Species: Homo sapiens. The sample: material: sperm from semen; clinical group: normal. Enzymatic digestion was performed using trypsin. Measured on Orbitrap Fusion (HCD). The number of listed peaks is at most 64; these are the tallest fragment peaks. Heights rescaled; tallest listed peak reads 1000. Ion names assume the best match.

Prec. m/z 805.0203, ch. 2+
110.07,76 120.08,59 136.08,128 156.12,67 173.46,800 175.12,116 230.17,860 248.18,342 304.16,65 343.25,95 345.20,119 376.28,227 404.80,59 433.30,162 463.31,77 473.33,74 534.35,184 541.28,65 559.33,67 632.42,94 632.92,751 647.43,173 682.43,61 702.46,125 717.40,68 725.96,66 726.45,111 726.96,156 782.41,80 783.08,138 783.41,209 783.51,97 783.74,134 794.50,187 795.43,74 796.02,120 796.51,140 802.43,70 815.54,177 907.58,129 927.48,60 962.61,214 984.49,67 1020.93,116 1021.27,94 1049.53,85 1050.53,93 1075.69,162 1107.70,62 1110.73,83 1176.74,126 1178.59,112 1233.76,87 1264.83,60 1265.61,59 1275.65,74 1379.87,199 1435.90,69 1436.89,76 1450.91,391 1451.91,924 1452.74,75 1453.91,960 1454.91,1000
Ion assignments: 376.28: y1 | 433.30: y2 | 534.35: y3 | 647.43: y4 | 794.50: y5 | 907.58: y6 | 1264.83: y7 | 632.92: y7^2 | 345.20: b1 | 702.46: b2 | 815.54: b3 | 962.61: b4 | 1075.69: b5 | 1176.74: b6 | 1233.76: b7 | 796.02: precursor-H2O^2 | 796.51: precursor-NH3^2 | 120.08: F immonium | 230.17: cleaved tag
First choice: [TMT6plex]-DK[TMT6plex]LFLTGK[TMT6plex]
Conf.: near certain, 99%
Chemical formula: C67[13C]12H132N13[15N]3O18
Precursor mass error: +2.6 ppm
Explained intensity: 34%
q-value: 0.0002
Source protein: Beta-galactosidase-1-like protein (GLB1L, Q6UWU2)
Protein positions: 459-466
Organism: Homo sapiens